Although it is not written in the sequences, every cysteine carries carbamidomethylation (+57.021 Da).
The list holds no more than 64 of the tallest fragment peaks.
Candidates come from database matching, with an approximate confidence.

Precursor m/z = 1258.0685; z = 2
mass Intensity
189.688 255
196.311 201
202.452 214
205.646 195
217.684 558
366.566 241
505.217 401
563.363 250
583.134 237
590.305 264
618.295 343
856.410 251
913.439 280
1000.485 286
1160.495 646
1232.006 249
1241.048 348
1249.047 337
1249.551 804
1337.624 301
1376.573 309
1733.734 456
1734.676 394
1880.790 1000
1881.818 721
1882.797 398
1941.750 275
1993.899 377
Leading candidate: QQQHLFGSNVTDCSGNFCLFR (0.90)
Precursor error: +2.2 ppm
Cleavages seen: 8 of 20
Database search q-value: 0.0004
Protein match: Serotransferrin (TF, P02787)
Location: 622-642
Order taken from the database: Q1-H4, G7-V10, T11-D12, N16-R21
Assignments:
* 1880.79 = y16
* 1249.55 = p-NH3 2+
* 1160.50 = y9
* 1733.73 = y15
* 505.22 = b4-NH3
* 1993.90 = y17
* 618.30 = b5-NH3
* 1249.05 = p-H2O 2+
* 1376.57 = y11
* 1337.62 = b12-H2O
* 1000.49 = y8
* 913.44 = y7
* 856.41 = y6

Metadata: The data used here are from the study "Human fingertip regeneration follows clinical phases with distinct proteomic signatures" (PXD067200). This sample is of Homo sapiens origin. Human fingertip amputations were treated with a silicone finger cap with a reservoir from which wound fluid was collected at regular intervals during regeneration. Wound fluid proteomes were profiled by gel-based LC-MS/MS to characterize four clinically defined regeneration phases (coagulation, hypergranulation, proliferation, epithelialization). Each wound fluid sample was separated on a gel and cut into several regions that were measured separately. Recorded for this sample: material: wound fluid; clinical group: fingertip amputation wound; treatment: silicone finger cap. The proteins underwent trypsin digestion. The experiment used Q Exactive HF as its mass spectrometer.